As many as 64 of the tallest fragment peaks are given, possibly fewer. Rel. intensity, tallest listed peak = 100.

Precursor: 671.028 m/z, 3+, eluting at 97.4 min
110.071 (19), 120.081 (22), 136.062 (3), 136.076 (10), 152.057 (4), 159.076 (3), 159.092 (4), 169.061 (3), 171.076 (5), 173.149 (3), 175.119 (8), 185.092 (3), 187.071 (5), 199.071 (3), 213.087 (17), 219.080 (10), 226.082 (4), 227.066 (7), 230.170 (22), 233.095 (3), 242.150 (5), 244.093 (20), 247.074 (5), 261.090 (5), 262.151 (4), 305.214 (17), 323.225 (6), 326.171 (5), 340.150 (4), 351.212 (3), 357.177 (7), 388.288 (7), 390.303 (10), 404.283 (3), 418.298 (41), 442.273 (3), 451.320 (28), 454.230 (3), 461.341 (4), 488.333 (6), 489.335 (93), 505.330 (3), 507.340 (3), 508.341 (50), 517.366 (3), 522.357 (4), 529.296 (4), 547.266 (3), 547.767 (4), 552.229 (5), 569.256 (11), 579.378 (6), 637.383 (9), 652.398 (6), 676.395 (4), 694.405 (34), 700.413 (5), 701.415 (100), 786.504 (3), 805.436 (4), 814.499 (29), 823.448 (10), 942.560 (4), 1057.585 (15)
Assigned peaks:
451.320,y1
508.341,y2
637.383,y3
694.405,y4
823.448,y5
418.298,b1
489.335,b2
701.415,b4
814.499,b5
942.560,b6
1057.585,b7
676.395,y4-H2O
805.436,y5-H2O
390.303,a1
461.341,a2
786.504,a5
159.076,internal-EG-CO
169.061,internal-EG-H2O
185.092,internal-PD-CO
187.071,internal-EG
213.087,internal-PD
219.080,internal-DM-CO
233.095,internal-ME-CO
242.150,internal-LQ
244.093,internal-QD
247.074,internal-DM
261.090,internal-ME
326.171,internal-PDL
357.177,internal-DLQ
454.230,internal-PDLQ
569.256,internal-PDLQD
305.214,cleaved tag
Peptide call: (+304.21)-LAPDLQDMEGEGK(+304.21)
Certainty: 0.99
Modifications: a TMTpro tag on the N-terminus and a TMTpro tag on K13
Bond coverage: 11 of 12

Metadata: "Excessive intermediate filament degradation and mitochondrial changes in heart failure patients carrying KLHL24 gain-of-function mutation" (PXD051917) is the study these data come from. The sample derives from Homo sapiens. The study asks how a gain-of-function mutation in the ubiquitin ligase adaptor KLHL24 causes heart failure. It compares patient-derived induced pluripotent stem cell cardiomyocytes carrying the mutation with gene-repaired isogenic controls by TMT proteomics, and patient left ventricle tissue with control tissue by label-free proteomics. Proteolysis was carried out with trypsin. The instrument in this experiment was Orbitrap Exploris 480; ions were fragmented by HCD.